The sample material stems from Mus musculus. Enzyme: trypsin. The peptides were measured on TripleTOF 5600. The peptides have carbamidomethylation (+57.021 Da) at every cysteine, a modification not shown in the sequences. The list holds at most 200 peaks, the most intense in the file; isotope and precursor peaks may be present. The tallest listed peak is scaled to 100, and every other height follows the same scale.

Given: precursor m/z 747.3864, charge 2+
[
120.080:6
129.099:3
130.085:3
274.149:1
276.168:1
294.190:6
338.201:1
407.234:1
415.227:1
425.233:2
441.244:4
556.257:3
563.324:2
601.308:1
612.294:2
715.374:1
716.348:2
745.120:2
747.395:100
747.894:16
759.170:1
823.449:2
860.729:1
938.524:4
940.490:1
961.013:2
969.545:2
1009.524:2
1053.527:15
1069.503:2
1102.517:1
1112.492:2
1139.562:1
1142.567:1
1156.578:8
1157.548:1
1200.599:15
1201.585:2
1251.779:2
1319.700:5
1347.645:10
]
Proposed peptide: (-17.03)-QIISELRDDFFK
Conf.: near certain
Mods: cyclisation to pyroglutamate on the N-terminus | Theoretical neutral mass: 1492.7562 Da | Mass error: +1.4 ppm | Intensity explained: 29% | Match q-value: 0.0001 | From protein: Cytochrome P450 7B1 (Cyp7b1, Q60991) | Neutral mass: 1492.758 Da | Order taken from the database: Q1-I3, L6-R7
Ion assignments:
441.24	y3
940.49	y7
1156.58	y9
338.20	b3
425.23	b4
823.45	b7
1053.53	b9
1200.60	b10
1347.65	b11
130.09	y1-NH3
276.17	y2-H2O
407.23	b4-H2O
120.08	imm F